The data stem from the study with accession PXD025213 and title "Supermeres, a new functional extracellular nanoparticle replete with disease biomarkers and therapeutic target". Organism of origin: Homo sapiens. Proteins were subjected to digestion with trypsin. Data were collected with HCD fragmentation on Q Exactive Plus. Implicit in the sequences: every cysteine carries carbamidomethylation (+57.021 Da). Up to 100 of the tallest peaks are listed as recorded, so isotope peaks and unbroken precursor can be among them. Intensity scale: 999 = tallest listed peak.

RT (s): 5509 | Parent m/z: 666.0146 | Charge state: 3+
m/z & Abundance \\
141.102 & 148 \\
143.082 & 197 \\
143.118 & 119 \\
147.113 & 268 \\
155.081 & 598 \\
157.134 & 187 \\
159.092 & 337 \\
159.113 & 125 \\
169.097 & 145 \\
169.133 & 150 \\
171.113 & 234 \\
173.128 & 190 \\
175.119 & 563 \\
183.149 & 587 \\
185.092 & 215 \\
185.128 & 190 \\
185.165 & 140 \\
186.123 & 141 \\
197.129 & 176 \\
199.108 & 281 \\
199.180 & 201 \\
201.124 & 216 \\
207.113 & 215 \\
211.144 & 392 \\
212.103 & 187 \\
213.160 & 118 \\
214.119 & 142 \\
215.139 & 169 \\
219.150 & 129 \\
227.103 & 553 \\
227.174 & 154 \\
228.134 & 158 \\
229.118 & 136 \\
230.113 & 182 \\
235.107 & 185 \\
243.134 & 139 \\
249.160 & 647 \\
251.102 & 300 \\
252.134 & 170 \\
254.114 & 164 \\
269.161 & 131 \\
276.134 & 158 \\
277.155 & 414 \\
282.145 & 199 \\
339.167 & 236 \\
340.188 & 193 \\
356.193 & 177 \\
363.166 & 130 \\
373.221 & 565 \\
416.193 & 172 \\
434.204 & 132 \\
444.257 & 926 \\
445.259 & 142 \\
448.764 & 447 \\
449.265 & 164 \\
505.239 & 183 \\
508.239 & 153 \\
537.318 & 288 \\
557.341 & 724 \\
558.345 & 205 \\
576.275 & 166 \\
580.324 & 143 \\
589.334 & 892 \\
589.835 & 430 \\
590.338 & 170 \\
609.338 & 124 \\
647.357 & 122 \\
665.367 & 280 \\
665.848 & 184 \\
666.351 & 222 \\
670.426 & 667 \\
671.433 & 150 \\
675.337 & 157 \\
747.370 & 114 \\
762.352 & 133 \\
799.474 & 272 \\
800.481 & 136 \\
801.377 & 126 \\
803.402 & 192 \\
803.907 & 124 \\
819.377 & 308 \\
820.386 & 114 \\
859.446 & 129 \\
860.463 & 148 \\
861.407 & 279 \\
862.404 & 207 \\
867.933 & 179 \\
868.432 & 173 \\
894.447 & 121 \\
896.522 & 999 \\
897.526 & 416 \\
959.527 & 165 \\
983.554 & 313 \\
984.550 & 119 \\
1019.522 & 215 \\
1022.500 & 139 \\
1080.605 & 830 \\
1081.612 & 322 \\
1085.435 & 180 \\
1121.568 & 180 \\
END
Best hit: AASFQAWGPPSPELLAPTR
Match probability: 99%
Other candidates: none in contention
Modifications: none; Share of listed intensity explained: 66%; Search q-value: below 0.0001
Ions assigned: 141.102: int(AP-CO), 143.082: b2, 155.081: int(GP), 157.134: int(LA-CO), 159.092: immonium W, 169.097: int(AP), 171.113: int(PT-CO), 175.119: y1, 185.092: int(PS), 185.128: int(LA), 199.108: int(PT), 199.180: int(LL-CO), 207.113: int(SF-CO), 212.103: b3-H2O, 214.119: y4-NH3++, 215.139: int(EL-CO), 227.103: int(PE), 227.174: int(LL), 230.113: b3, 235.107: int(SF), 243.134: int(EL), 252.134: int(GPP), 276.134: int(FQ), 282.145: int(PPS), 339.167: int(GPPS), 340.188: int(PEL), 356.193: y3-NH3, 363.166: int(SFQ), 373.221: y3, 434.204: int(ASFQ), 444.257: y4, 445.259: y4 iso1, 448.764: y8++, 449.265: y8++ iso1, 505.239: b5, 508.239: int(PPSPE), 557.341: y5, 558.345: y5 iso1, 576.275: b6, 580.324: y11-H2O++, 589.334: y11++, 589.835: y11++ iso1, 590.338: y11++ iso2, 670.426: y6, 671.433: y6 iso1, 762.352: b7, 799.474: y7, 800.481: y7 iso1, 801.377: b8-H2O, 819.377: b8, 820.386: b8 iso1, 896.522: y8, 897.526: y8 iso1, 983.554: y9, 984.550: y9 iso1, 1080.605: y10, 1081.612: y10 iso1